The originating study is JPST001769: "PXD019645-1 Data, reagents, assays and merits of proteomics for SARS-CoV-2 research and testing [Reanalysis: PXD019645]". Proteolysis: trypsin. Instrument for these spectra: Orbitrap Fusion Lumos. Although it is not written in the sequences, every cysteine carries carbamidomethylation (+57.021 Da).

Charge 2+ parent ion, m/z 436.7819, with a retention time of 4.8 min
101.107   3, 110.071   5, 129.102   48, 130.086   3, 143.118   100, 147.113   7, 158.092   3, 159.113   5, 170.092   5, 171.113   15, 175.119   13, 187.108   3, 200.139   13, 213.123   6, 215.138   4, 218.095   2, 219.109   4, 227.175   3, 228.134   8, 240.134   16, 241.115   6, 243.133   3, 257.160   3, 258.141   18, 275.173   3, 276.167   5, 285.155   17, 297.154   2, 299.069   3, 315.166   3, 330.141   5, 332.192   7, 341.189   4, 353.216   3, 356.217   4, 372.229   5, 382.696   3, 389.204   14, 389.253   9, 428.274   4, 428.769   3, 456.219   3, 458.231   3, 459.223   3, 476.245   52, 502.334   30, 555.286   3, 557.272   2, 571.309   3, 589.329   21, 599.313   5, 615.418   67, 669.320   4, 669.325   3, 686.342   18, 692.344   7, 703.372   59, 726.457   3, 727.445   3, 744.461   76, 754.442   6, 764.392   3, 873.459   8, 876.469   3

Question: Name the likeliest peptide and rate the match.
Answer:
1. KEIIKNK | 98%

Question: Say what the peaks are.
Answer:
- 147.113: y1
- 389.253: y3
- 502.334: y4
- 615.418: y5
- 744.461: y6
- 726.457: b6
- 129.102: y1-18
- 130.086: y1-17
- 240.134: b2-18
- 241.115: b2-17
- 353.216: b3-18
- 101.107: a1
- 356.217: EII internal